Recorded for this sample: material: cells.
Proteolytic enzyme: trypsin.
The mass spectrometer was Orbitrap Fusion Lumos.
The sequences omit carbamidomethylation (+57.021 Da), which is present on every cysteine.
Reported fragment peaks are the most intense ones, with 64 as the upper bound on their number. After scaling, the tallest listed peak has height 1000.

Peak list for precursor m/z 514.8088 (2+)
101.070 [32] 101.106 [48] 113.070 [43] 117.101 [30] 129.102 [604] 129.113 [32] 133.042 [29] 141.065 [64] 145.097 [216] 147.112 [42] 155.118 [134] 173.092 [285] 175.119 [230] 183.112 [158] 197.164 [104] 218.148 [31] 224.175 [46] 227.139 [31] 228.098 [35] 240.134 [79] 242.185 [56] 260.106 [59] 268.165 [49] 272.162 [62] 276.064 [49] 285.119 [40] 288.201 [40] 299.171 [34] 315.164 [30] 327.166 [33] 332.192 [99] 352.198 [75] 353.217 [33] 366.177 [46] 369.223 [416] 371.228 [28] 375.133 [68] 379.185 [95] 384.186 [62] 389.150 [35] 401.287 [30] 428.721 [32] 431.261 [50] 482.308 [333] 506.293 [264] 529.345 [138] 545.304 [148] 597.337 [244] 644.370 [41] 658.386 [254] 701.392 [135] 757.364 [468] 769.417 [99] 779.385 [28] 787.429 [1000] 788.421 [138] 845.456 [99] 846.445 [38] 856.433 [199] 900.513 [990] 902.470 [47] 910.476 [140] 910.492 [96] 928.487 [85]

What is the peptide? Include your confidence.
KLEEQILR
Reliability: 0.99
Competing matches: -

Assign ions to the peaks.
immonium Q	101.070
a1	101.106
immonium R	129.113
y1	175.119
b2-H2O	224.175
b2	242.185
y2	288.201
b3-H2O	353.217
b3	371.228
y3	401.287
parent-NH3(2+)	506.293
y4	529.345
y5	658.386
y6-H2O	769.417
y6	787.429
y7	900.513